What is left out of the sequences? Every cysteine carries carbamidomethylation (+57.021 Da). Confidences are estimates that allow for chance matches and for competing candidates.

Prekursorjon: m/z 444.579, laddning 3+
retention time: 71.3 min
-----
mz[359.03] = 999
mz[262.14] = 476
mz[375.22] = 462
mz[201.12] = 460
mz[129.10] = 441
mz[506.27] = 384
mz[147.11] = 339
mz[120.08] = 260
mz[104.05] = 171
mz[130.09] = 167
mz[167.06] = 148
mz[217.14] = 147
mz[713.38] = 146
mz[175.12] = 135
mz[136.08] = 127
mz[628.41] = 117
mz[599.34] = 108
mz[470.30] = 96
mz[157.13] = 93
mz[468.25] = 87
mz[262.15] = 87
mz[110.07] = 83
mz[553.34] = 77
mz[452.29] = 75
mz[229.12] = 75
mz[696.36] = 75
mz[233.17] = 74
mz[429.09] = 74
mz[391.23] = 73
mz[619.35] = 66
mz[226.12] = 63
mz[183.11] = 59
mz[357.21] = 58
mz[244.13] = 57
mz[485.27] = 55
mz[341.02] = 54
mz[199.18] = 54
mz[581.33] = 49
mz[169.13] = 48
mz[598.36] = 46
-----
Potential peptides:
* DLKLENLMLDK	possible
* DIKLENLMLDK	possible
Mass alone cannot separate the I and L versions.
Matched peaks (top candidate): {"104.05": "imm(M)", "129.10": "y1-H2O", "130.09": "y1-NH3", "147.11": "y1", "201.12": "a2", "229.12": "b2", "244.13": "y2-H2O", "262.14": "y2", "357.21": "b3", "375.22": "y3", "452.29": "b4-H2O", "470.30": "b4", "485.27": "internal KLEN", "506.27": "y4", "581.33": "b5-H2O", "599.34": "b5", "619.35": "y5", "696.36": "b6-NH3", "713.38": "b6"}

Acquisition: The sample was taken from Homo sapiens. Experimental condition: material: bladder tissue; method: LC-MS/MS, Q Exactive HF. Digestion of the proteins employed trypsin. Fragmentation | HCD.